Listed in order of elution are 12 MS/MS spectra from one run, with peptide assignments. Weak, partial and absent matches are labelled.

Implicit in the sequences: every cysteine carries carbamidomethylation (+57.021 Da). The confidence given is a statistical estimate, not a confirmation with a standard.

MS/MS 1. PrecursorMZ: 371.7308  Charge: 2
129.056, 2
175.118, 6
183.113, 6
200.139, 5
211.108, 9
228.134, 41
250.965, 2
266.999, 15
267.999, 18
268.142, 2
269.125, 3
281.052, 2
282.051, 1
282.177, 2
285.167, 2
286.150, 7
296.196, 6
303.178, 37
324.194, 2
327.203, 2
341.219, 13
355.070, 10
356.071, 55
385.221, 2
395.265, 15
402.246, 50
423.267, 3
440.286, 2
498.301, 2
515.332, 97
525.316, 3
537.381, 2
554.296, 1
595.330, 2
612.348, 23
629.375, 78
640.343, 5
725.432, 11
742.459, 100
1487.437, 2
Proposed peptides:
* IAVGVAGR, leaning
Ions assigned: y1 175.118; int(AVG) 228.134; y3-H2O 285.167; y3-NH3 286.150; y3 303.178; int(AVGV) 327.203; b4 341.219; y4-NH3 385.221; y4 402.246; b5 440.286; y7-NH3 612.348; y7 629.375; p 742.459

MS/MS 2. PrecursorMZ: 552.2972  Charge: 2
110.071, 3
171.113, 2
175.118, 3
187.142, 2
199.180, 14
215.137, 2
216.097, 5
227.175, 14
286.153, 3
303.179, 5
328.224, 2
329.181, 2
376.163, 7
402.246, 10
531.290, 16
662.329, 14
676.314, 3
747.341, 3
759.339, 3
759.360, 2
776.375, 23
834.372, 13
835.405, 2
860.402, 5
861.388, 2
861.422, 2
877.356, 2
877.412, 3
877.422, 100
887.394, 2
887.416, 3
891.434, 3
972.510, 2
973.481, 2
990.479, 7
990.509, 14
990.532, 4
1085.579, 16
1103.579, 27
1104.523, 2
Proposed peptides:
* ILTNMEVQR, confident
Modified residues: none
Precursor mass error: -0.6 ppm
Ions assigned: y1 175.118; a2 199.180; int(LT) 215.137; int(TN) 216.097; b2 227.175; y2-NH3 286.153; y2 303.179; b3 328.224; int(LTN) 329.181; y3 402.246; y4 531.290; y5 662.329; y6-NH3 759.339; y6 776.375; y7-NH3 860.402; y7 877.422; y8-NH3 973.481; y8 990.509

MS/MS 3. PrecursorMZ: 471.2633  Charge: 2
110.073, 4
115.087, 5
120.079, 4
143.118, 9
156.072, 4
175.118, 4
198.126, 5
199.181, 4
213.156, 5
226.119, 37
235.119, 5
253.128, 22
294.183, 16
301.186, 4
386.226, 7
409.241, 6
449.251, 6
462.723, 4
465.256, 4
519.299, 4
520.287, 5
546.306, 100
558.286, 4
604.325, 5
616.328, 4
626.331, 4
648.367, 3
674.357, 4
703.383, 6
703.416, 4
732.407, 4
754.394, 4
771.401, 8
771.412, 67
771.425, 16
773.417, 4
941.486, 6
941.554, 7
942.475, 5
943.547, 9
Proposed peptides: no peptide assigned

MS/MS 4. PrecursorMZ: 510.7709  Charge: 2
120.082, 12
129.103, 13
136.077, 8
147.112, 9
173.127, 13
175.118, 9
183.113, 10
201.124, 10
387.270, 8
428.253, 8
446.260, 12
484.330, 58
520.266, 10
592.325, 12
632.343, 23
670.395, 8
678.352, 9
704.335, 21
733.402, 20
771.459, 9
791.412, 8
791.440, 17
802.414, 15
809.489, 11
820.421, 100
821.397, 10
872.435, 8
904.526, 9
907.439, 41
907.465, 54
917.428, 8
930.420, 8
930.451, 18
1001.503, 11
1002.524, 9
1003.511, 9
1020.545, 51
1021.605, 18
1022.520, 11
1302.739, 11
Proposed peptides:
* LSSTWEGIK, confident
Modified residues: none
Precursor mass error: -1.5 ppm
Ions assigned: y1-H2O 129.103; y1 147.112; a2 173.127; b2-H2O 183.113; b2 201.124; y4-H2O 428.253; y4 446.260; y5 632.343; b6 704.335; y6 733.402; y7-H2O 802.414; y7 820.421; y8 907.465; p 1020.545

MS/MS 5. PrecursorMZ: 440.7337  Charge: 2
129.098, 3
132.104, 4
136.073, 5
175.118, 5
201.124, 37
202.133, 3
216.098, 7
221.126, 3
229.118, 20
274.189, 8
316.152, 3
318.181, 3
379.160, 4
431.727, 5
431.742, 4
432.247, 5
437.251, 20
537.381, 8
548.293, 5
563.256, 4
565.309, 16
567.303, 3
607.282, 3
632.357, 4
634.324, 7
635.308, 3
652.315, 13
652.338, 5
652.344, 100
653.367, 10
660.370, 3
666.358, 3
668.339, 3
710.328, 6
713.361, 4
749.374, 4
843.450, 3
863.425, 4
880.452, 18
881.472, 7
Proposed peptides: no peptide assigned

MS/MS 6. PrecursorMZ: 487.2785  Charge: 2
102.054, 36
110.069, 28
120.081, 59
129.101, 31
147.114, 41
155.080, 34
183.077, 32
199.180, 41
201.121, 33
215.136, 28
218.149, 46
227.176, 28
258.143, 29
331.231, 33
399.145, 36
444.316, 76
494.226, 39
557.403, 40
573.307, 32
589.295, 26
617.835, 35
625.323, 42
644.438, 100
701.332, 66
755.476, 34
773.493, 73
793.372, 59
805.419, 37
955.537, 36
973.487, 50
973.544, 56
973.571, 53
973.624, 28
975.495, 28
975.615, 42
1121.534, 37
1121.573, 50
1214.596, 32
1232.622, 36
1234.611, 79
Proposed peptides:
* EAESLLLAK, fairly confident
Modified residues: none
Precursor mass error: -6.9 ppm
Ions assigned: a1 102.054; y1-H2O 129.101; y1 147.114; b2-H2O 183.077; y2-NH3 201.121; y2 218.149; y3 331.231; b4-H2O 399.145; y4 444.316; y5 557.403; b6-H2O 625.323; y6 644.438; y7-H2O 755.476

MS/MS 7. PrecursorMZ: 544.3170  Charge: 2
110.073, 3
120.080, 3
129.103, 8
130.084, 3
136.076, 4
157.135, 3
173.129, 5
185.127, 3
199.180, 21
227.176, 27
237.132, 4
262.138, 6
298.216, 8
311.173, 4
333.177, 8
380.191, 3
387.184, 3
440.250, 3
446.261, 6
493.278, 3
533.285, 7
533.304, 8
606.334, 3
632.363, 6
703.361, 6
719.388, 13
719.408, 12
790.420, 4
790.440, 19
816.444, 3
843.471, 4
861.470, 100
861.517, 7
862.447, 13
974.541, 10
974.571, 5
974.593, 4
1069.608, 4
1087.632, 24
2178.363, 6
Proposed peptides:
* ILAASVSLADK, fairly confident
Modified residues: none
Precursor mass error: -8.3 ppm
Ions assigned: y1-H2O 129.103; y1-NH3 130.084; int(LA-CO) 157.135; int(LA) 185.127; a2 199.180; b2 227.176; y2 262.138; b3 298.216; y3 333.177; int(SLAD) 387.184; y4 446.261; y5 533.285; y6 632.363; y7 719.388; y8 790.440; y9-H2O 843.471; y9 861.470; y10 974.541; p 1087.632

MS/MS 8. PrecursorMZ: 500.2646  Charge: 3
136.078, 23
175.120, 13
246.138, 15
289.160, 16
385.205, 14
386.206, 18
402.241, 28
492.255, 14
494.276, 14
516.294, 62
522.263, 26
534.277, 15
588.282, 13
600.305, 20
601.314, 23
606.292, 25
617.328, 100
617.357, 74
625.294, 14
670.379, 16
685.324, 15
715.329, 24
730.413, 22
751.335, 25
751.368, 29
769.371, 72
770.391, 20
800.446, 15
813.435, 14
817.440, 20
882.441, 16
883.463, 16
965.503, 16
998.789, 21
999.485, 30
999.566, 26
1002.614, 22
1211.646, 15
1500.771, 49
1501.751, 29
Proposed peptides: no confident match

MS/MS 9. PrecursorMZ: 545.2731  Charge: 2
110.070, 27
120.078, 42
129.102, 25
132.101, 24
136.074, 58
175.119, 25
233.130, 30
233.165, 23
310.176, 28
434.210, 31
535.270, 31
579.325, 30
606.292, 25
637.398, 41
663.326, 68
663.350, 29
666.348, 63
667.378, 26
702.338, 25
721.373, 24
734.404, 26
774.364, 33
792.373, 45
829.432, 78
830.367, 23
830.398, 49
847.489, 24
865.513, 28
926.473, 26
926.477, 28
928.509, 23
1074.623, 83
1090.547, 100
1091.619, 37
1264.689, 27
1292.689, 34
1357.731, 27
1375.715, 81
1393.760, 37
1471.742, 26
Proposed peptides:
* YPYSLFSGR, fairly confident
Modified residues: none
Precursor mass error: +2.3 ppm
Ions assigned: Imm-Y 136.074; y1 175.119; a2 233.130; y5 579.325; b5-H2O 606.292; y8 926.473

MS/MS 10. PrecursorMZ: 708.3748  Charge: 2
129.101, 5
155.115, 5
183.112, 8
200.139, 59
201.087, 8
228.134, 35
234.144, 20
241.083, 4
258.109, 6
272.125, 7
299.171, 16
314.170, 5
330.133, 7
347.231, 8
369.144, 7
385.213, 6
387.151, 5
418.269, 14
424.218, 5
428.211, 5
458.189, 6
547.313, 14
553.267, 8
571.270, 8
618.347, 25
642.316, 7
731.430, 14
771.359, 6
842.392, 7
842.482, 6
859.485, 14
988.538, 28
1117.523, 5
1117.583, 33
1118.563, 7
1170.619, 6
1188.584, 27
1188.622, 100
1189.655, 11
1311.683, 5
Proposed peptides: unassigned

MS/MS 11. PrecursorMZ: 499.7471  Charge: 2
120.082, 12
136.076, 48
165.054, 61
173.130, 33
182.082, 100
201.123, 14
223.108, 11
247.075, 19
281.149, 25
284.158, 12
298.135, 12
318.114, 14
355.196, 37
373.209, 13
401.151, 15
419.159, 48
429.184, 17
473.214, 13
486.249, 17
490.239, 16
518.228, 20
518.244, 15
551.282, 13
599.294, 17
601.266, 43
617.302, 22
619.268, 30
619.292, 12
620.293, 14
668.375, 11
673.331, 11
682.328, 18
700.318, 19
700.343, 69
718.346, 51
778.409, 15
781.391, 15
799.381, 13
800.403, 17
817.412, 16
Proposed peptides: unknown

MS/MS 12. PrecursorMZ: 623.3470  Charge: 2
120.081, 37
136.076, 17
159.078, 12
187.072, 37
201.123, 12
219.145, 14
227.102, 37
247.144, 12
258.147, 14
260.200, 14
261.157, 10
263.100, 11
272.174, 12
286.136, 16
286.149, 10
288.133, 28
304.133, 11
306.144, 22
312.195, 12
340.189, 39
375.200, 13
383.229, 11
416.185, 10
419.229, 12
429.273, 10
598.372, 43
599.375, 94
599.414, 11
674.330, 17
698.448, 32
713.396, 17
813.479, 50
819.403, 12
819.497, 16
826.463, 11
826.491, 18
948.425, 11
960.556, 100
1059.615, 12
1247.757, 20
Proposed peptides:
* GEVFDVPEIIK, fairly confident
Modified residues: none
Precursor mass error: +11.4 ppm
Ions assigned: Imm-F 120.081; a2 159.078; b2 187.072; int(PE) 227.102; int(VF) 247.144; a3 258.147; y2 260.200; b3 286.136; int(PEI) 340.189; y5 599.375; y6 698.448; y7 813.479; y8 960.556; y9 1059.615

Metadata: In terms of species, the sample is from Schistosoma haematobium. The protease here was trypsin. The mass spectrometer used for acquisition was TripleTOF 5600.